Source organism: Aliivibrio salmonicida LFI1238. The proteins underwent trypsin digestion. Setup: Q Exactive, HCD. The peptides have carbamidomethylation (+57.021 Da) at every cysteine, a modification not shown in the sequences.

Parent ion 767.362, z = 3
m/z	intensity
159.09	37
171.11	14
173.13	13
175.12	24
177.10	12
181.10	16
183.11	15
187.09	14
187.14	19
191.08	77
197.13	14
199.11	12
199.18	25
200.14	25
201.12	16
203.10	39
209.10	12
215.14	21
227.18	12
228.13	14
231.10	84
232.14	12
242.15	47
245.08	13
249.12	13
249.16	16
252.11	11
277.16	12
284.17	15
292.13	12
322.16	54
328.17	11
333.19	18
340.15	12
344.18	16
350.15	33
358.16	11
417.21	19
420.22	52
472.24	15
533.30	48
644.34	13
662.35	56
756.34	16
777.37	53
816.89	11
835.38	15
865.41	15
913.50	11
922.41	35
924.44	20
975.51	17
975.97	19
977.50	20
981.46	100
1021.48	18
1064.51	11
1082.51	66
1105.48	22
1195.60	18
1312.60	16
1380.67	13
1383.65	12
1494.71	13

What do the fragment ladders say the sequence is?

Precursor: m/z 767.362; charge: 3+; neutral mass: 2299.064 Da.

y series, C-terminal residue first, counted from water plus a proton (19.018):
y1 175.12: +156.10 = R
y2 232.14: +57.02 = G
y3 333.19: +101.05 = T
y4 420.22: +87.03 = S
y5 533.30: +113.08 = L/I
y6 662.35: +129.05 = E
y7 777.37: +115.02 = D
y8 924.44: +147.07 = F
y9 981.46: +57.02 = G
y10 1082.51: +101.05 = T
y11 1195.60: +113.09 = L/I
y13 1380.67: +185.07 = a gap (could be A + N, or G + Q, in either order)
y14 1494.71: +114.04 = N
From the final y ion to the whole peptide (MH+): 805.36 = a gap that this step does not resolve

Reading the b ions from the N-terminus, with a proton (1.007) as the start:
b2 350.15: +349.14 = a gap (could be W + Y, in either order)
b? 1105.48: +755.33 = a gap that this step does not resolve

Between the cleavages of b 350.15 and y 1494.71, by the precursor mass: 456.22 = a gap that this step does not resolve

These singly charged ions give only part of the sequence: [349.14][456.22]N[185.07]LTGFDELSTGR. Each L may be isoleucine.

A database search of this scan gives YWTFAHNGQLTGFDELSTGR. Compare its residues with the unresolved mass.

YW accounts for the 349.14 gap (calc. 349.143).
TFAH accounts for the 456.22 gap (calc. 456.212).
GQ accounts for the 185.07 gap (calc. 185.080).
Peptide mass: 2299.066 Da (calculated).

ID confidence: 99%
Peak assignments:
159.09: immonium W
173.13: int(LS-CO)
175.12: y1
183.11: int(LS-H2O)
187.14: int(LT-CO)
197.13: int(LT-H2O)
201.12: int(LS)
209.10: int(AH)
215.14: int(LT)
232.14: y2
242.15: int(QL)
245.08: int(DE)
249.12: int(TF)
252.11: int(HN)
322.16: a2
333.19: y3
340.15: int(DEL-H2O)
350.15: b2
358.16: int(DEL)
420.22: y4
533.30: y5
644.34: y6-H2O
662.35: y6
777.37: y7
924.44: y8
975.97: y18^2
981.46: y9
1064.51: y10-H2O
1082.51: y10
1105.48: b9
1195.60: y11
1380.67: y13
1494.71: y14
Likely co-fragmented peptide: TELQVPTFAYQVSGEYAMHK, 3+, precursor 767.04. Ions: b2 231.10, y2 284.17, b3 344.18, b4 472.24, y7 835.38, y8 922.41, y9 1021.48, y11 1312.60